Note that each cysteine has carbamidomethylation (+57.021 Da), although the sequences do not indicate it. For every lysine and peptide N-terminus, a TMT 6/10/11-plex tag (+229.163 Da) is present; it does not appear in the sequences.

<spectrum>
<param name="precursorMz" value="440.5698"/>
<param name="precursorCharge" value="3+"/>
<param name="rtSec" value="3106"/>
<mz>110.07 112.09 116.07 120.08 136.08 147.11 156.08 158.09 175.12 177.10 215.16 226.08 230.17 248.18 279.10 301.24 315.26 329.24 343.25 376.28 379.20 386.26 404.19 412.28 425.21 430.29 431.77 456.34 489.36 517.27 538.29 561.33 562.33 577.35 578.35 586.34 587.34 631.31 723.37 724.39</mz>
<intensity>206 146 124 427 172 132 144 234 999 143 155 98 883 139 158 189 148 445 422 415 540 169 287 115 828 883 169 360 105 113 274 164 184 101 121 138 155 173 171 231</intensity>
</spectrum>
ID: VTMQNLNDR [99%]
Theoretical neutral mass: 1318.6866 Da | Cleavages seen: 7 of 8 | Precursor neutral mass: 1318.688 Da | Residues whose order the peaks leave open: N7-D8
Fragment ions: imm. R-NH3 112.09, y1-NH3 158.09, y1 175.12, cleaved tag 230.17, a1 301.24, b1 329.24, y3 404.19, b2-H2O 412.28, b2 430.29, y4 517.27, b3 561.33, y5 631.31

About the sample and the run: The sample material stems from Homo sapiens. Recorded for this sample: strain: HEK293; material: cell lysate; treatment: anti-myc co-immunoprecipitation (PMP22 bait); extract: anti-myc immunoprecipitate; method: TMT 6-plex, MudPIT LC-MS/MS. The proteins underwent trypsin digestion. Peptide fragmentation: HCD.